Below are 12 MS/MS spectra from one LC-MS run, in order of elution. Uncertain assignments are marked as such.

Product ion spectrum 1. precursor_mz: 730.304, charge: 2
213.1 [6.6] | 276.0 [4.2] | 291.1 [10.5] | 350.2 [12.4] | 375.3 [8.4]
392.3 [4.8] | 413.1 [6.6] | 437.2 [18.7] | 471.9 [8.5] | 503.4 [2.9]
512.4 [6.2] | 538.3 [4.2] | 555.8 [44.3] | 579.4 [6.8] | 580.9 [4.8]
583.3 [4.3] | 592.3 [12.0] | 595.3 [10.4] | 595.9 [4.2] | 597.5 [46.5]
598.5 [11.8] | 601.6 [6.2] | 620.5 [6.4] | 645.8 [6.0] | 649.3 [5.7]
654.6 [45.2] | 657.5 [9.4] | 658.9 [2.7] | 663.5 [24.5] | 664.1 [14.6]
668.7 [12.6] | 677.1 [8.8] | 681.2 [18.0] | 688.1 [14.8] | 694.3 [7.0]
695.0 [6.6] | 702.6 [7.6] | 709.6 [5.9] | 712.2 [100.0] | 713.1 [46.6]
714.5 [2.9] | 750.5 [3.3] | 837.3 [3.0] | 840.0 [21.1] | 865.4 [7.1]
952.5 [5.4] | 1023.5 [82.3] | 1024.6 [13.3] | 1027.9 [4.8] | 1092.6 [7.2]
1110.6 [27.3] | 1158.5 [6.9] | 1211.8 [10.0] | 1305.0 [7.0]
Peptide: (+304.21)-NDDTDSASTDD (99%)
Protein: Protein phosphatase 1A (Ppm1a, P49443); Cleavage: one end was not made by the enzyme
Explained peaks:
y3: 350.2
y4: 437.2
y6: 595.3
b3: 649.3
b4: 750.5
b5: 865.4
b6: 952.5
b7: 1023.5
b8: 1110.6
b9: 1211.8
b8-H2O: 1092.6
b7 iso1: 1024.6

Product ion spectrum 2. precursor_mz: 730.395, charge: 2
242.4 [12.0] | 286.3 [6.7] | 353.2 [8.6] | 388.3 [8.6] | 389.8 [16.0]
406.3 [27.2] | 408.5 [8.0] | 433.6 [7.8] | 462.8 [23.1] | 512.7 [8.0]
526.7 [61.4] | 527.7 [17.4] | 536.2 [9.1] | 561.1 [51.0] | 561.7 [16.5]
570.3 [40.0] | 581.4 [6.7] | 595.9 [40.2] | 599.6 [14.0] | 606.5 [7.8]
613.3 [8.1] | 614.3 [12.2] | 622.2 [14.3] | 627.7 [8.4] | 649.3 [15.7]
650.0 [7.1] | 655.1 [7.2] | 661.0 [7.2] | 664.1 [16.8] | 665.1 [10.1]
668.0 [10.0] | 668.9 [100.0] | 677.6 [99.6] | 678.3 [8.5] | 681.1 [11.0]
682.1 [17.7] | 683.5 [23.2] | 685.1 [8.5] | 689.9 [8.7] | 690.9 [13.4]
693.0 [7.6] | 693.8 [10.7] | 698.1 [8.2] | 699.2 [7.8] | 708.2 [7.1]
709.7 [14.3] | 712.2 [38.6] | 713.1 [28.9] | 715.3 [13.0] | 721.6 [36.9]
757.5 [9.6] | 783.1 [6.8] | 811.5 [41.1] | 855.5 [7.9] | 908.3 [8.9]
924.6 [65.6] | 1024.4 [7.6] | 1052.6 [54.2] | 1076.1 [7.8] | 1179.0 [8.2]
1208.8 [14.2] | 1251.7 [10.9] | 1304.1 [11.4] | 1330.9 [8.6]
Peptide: (+304.21)-QHLQIQSSQS (99%)
Cleavage: one end was not made by the enzyme
Explained peaks:
y5: 536.2
y6: 649.3
b2: 570.3
b3: 683.5
b4: 811.5
b5: 924.6
b5^2: 462.8
b6: 1052.6
b8-H2O: 1208.8
prec-H2O^2: 721.6

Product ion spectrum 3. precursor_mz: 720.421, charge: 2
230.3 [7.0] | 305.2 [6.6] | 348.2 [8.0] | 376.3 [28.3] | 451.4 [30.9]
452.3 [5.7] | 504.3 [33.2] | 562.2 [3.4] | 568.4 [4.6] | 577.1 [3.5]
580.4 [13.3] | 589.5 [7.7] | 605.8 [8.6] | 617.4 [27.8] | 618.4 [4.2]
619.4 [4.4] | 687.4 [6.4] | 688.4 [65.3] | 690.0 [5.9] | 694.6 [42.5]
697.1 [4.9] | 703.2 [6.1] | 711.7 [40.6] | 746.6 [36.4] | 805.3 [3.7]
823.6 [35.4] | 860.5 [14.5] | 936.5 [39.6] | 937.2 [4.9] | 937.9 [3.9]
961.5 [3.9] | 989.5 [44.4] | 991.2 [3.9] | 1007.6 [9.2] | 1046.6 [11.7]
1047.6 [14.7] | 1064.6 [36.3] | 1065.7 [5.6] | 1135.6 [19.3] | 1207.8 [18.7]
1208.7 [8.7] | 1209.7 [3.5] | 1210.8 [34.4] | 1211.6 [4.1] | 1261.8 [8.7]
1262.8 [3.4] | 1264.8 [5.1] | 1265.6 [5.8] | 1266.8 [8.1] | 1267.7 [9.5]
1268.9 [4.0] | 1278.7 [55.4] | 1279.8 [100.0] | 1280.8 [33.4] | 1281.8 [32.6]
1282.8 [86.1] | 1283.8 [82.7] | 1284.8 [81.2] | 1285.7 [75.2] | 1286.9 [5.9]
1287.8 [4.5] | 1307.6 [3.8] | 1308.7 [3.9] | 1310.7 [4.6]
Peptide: (+304.21)-AQLENEK(+304.21) (90%)
Explained peaks:
y1: 451.4
y2: 580.4
y3: 694.6
y4: 823.6
y5: 936.5
y6: 1064.6
b1: 376.3
b2: 504.3
b3: 617.4
b4: 746.6
b5: 860.5
b6: 989.5
y6-H2O: 1046.6
y6-NH3: 1047.6
a1: 348.2
a3: 589.5
a6: 961.5
prec-H2O^2: 711.7
y1 iso1: 452.3
b3 iso1: 618.4
y6 iso1: 1065.7

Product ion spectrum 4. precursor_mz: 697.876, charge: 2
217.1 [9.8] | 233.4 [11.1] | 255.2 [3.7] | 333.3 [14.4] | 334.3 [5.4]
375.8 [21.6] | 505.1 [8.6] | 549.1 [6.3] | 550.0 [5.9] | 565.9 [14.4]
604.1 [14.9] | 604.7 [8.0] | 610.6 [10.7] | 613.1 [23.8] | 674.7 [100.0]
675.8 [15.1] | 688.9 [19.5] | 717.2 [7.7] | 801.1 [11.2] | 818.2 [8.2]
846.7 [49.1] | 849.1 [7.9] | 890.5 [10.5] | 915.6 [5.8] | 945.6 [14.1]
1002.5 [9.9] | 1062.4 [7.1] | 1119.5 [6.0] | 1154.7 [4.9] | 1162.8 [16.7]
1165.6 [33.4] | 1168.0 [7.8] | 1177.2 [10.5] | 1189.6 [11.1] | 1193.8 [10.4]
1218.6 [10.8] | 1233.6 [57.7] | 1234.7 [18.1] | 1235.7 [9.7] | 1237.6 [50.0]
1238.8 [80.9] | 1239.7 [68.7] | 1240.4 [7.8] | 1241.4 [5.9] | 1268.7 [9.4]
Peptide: (+304.21)-AT(+27.99)VLESEGTR (90%)
Protein: Stomatin-like protein 2, mitochondrial (Stoml2, Q99JB2)
Explained peaks:
y3: 333.3
y5: 549.1
y8: 890.5
b2: 505.1
b5: 846.7
b7: 1062.4
b8: 1119.5
y9-NH3: 1002.5
b6-H2O: 915.6
prec-H2O^2: 688.9

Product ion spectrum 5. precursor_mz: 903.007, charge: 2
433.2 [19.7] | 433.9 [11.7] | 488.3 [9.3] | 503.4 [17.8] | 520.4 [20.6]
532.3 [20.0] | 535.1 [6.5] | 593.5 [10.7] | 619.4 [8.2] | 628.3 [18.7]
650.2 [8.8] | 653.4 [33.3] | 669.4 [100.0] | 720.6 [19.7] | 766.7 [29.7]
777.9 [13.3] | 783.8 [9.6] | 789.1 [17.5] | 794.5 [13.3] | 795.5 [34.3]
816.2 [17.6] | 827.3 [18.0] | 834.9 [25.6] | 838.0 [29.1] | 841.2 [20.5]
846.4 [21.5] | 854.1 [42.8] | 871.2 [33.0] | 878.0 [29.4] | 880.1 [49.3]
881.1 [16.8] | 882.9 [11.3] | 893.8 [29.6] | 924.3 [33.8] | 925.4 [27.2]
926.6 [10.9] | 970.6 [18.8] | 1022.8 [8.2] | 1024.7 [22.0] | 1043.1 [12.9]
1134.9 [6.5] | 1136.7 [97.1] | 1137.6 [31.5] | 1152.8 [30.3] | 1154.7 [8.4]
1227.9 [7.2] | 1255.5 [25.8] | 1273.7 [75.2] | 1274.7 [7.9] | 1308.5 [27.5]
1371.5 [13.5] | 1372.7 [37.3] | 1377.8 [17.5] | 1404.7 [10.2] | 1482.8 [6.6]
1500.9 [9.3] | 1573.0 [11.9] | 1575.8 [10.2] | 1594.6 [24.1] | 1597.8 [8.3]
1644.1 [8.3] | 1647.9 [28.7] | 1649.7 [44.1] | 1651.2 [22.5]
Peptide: (+304.21)-QVHPDTGIS(+27.99)SK(+304.21) (40%); (+304.21)-QVHPDTGISS(+27.99)K(+304.21) (40%)
The peaks do not settle the modification site.
Explained peaks (first sequence):
y3: 653.4
y6: 924.3
y8: 1136.7
y9: 1273.7
y10: 1372.7
b2: 532.3
b3: 669.4
b8: 1152.8
b8-H2O: 1134.9
y4 or b4: 766.7
y8 iso1: 1137.6
y9 iso1: 1274.7

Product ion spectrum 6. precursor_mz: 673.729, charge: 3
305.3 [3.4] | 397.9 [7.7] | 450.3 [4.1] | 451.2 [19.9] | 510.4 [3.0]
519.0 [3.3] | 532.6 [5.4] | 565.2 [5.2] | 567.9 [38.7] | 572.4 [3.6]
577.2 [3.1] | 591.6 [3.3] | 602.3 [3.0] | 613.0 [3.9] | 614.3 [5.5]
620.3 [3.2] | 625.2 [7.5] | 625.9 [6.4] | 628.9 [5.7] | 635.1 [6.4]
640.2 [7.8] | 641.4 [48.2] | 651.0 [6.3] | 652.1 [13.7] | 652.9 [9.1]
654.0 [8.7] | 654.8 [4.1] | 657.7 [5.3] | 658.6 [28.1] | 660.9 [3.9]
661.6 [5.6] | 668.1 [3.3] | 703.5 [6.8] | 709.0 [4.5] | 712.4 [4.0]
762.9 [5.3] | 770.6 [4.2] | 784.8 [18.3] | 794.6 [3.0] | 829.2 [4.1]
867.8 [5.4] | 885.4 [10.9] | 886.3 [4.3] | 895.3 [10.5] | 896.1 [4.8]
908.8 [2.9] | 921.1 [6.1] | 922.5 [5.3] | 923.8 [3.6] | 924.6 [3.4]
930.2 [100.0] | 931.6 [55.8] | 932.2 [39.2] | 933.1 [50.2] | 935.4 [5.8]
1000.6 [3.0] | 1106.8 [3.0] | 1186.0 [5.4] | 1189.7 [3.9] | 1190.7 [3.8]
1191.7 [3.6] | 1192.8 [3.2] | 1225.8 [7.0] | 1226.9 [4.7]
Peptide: (+304.21)-GK(+304.21)PQDS(+27.99)VGYK(+304.21) (90%)
Protein: Microsomal triglyceride transfer protein large subunit (Mttp, O08601)
Explained peaks:
y1: 451.2
y2: 614.3
y5: 885.4
y6: 1000.6
b2: 794.6
b5^2: 567.9
b8^2: 703.5
b9^2: 784.8
y5 iso1: 886.3

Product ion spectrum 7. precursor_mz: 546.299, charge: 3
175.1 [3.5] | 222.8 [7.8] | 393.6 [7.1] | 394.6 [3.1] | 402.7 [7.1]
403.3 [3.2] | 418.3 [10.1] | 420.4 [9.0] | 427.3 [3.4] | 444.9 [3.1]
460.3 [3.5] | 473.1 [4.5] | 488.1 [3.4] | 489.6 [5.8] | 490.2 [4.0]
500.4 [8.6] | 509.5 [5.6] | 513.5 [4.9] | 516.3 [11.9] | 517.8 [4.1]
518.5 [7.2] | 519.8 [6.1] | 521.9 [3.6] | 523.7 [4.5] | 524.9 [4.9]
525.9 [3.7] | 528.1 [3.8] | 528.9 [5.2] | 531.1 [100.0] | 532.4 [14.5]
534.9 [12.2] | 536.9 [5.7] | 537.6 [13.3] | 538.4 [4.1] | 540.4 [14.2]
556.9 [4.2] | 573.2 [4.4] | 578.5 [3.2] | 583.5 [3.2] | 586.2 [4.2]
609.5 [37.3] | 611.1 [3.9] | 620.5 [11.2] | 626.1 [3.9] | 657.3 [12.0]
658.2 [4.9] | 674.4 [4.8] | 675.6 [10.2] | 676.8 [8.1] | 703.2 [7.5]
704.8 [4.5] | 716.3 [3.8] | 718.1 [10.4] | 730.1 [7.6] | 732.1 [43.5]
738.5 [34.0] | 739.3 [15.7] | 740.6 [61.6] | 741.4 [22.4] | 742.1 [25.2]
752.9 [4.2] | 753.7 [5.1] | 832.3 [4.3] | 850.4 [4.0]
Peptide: (+304.21)-DAET(+27.99)TLTELRR (50%); (+304.21)-DAETT(+27.99)LTELRR (40%)
The peaks do not settle the modification site.
Protein: Keratin, type I cytoskeletal 18 (Krt18, P05784)
Explained peaks (first sequence):
y1: 175.1
y4: 573.2
y5: 674.4
y7^2: 444.9
y10^2: 609.5
b1: 420.4
b3: 620.5
b5: 850.4
b10^2: 732.1
y5-NH3: 657.3
y8-H2O^2: 500.4
prec-H2O^3: 540.4
y5-NH3 iso1: 658.2

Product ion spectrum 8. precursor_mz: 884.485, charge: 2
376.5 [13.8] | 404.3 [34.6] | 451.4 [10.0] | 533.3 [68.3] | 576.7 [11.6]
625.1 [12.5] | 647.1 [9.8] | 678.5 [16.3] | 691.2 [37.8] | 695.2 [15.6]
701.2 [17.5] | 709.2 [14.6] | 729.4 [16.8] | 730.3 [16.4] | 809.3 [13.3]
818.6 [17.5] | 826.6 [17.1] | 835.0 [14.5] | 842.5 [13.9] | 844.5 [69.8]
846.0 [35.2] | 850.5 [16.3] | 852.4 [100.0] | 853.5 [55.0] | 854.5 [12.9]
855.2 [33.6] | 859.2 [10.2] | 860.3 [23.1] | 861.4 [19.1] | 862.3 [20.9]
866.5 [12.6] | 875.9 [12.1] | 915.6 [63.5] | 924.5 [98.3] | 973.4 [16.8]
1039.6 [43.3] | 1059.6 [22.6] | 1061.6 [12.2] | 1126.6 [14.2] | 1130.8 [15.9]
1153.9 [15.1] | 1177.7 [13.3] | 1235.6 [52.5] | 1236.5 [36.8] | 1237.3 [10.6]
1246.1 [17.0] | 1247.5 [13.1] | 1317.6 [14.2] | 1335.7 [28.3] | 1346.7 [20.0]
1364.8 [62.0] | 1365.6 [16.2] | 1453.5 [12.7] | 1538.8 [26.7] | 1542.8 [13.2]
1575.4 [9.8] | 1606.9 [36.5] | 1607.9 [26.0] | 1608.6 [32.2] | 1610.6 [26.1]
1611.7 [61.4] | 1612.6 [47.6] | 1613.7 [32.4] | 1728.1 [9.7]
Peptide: (+304.21)-VEPVDASGT(+27.99)EK(+304.21) (85%)
Protein: 4-trimethylaminobutyraldehyde dehydrogenase (Aldh9a1, Q9JLJ2)
Explained peaks:
y1: 451.4
y5: 853.5
y6: 924.5
y7: 1039.6
y9: 1235.6
y10: 1364.8
b1: 404.3
b2: 533.3
b4: 729.4
b5: 844.5
b6: 915.6
b8: 1059.6
b10: 1317.6
y10-H2O: 1346.7
y5 iso1: 854.5
y9 iso1: 1236.5

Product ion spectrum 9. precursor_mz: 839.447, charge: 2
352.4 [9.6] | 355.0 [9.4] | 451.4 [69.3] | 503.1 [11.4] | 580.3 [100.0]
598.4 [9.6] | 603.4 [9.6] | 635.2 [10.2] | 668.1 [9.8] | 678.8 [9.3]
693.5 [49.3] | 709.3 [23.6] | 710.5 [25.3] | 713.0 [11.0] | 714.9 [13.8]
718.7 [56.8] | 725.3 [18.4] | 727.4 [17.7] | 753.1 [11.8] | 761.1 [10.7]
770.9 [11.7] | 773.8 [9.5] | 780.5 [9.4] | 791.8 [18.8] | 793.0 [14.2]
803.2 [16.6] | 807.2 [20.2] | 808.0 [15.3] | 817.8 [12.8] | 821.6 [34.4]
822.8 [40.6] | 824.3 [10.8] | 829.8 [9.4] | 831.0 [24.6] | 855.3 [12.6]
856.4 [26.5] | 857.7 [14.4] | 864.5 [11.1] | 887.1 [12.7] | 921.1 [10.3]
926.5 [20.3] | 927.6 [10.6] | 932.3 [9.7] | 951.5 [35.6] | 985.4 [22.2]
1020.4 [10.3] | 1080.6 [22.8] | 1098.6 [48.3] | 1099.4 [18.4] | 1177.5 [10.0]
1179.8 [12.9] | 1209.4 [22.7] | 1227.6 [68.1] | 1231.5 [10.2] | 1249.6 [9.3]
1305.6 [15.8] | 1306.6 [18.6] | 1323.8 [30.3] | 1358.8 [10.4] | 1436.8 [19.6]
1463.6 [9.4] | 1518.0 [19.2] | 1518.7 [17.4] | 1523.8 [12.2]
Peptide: IQLQDEEELEK(+304.21) (99%)
Protein: Cytochrome P450 4A12A (Cyp4a12a, Q91WL5)
Explained peaks:
y1: 451.4
y2: 580.3
y3: 693.5
y5: 951.5
y8: 1323.8
y9: 1436.8
y9^2: 718.7
b5: 598.4
b6: 727.4
b7: 856.4
b8: 985.4
b9: 1098.6
b10: 1227.6
y6 or b9-H2O: 1080.6
b9 iso1: 1099.4

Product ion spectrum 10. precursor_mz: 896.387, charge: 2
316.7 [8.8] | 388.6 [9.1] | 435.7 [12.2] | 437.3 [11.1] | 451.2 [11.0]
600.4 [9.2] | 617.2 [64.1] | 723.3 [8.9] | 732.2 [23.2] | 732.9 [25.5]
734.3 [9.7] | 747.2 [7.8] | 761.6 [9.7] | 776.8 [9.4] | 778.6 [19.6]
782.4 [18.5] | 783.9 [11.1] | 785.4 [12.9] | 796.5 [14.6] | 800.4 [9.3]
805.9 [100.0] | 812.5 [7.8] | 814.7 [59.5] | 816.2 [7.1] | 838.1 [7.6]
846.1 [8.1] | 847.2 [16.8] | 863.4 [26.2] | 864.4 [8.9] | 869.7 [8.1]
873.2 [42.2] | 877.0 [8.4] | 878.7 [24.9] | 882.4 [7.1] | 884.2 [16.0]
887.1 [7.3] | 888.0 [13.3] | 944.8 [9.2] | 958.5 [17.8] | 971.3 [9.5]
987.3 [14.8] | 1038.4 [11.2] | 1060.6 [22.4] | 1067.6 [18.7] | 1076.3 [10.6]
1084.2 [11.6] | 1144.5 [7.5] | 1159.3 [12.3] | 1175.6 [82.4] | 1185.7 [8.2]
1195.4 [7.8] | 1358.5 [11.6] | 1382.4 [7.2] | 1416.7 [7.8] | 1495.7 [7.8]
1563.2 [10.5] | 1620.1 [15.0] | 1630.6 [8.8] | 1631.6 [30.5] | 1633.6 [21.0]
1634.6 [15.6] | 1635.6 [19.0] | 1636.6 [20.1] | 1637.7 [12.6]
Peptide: no reliable match

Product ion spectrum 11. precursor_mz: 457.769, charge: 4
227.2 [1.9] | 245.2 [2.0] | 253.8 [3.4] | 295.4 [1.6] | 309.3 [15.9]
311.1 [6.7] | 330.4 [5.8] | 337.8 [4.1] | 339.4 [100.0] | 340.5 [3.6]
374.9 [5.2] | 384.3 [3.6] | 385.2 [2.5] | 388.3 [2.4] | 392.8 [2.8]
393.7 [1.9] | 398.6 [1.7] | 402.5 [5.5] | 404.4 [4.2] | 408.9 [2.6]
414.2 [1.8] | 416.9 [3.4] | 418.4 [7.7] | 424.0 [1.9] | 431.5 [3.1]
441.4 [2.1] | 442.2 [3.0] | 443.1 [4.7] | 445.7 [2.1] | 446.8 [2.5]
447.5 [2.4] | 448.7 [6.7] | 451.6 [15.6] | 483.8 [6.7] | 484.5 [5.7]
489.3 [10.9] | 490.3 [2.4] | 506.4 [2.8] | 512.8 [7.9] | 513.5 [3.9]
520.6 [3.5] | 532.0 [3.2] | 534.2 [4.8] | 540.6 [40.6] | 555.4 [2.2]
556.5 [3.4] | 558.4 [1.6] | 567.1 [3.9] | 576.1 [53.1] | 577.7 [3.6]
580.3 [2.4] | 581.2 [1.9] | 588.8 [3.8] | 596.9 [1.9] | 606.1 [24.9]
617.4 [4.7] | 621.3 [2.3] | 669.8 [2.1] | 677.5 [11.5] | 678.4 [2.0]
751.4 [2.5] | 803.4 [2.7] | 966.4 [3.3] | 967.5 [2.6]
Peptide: (+304.21)-LAQGEYIAPEK(+304.21) with an M+1 precursor (99%)
Explained peaks:
y1: 451.6
y2: 580.3
y3: 677.5
y3^2: 339.4
y5^2: 431.5
y8^2: 606.1
b1: 418.4
b2: 489.3
b3: 617.4
b3^2: 309.3
b5: 803.4
b6: 966.4
b7^2: 540.6
b8^2: 576.1
b2 iso1: 490.3
y3 iso1: 678.4
b6 iso1: 967.5

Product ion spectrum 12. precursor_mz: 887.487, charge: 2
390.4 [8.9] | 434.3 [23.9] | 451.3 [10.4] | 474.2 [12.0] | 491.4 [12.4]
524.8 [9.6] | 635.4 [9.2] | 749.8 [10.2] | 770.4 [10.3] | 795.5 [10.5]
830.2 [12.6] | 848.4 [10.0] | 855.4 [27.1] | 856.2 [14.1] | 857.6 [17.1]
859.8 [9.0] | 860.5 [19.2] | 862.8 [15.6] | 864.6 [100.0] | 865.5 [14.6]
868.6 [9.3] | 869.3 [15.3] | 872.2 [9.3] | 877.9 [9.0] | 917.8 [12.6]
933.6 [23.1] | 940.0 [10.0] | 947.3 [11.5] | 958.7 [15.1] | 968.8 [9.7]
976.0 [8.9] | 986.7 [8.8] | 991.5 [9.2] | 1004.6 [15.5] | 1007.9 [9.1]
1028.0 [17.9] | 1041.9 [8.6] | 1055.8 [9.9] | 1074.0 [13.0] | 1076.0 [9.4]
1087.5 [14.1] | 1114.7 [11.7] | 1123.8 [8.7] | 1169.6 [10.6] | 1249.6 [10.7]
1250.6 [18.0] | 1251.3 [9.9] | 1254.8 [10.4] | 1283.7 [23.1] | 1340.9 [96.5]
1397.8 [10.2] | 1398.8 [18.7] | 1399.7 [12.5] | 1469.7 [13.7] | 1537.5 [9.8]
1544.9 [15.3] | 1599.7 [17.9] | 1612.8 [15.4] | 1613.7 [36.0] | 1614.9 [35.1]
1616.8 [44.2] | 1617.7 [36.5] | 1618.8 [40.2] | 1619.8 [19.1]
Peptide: (+304.21)-EGPS(+27.99)LTSPAQVLSR (75%); (+304.21)-EGPSLT(+27.99)SPAQVLSR (10%)
The peaks do not settle the modification site.
Protein: Triokinase/FMN cyclase (Tkfc, Q8VC30)
Explained peaks (first sequence):
y4: 474.2
y7: 770.4
y8: 857.6
y9: 958.7
y13: 1340.9
b1: 434.3
b2: 491.4
b6: 917.8
b7: 1004.6
b13: 1599.7
y11-NH3: 1169.6
b7-H2O: 986.7
y12 or b10-NH3: 1283.7

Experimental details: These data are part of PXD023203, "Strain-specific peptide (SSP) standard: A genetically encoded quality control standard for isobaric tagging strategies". Organism of origin: Mus musculus. Sample details: material: liver; mixed channels: liver from 8 mouse strains (129S1/SvImJ, A/J, C57BL/6J, CAST/EiJ, NOD/ShiLtJ, NZO/HlLtJ, PWK/PhJ, WSB/EiJ). Proteins were proteolysed with trypsin. Spectra from Orbitrap Eclipse, fragmentation method CID. Fragment masses are of low resolution, good to about 0.5 m/z.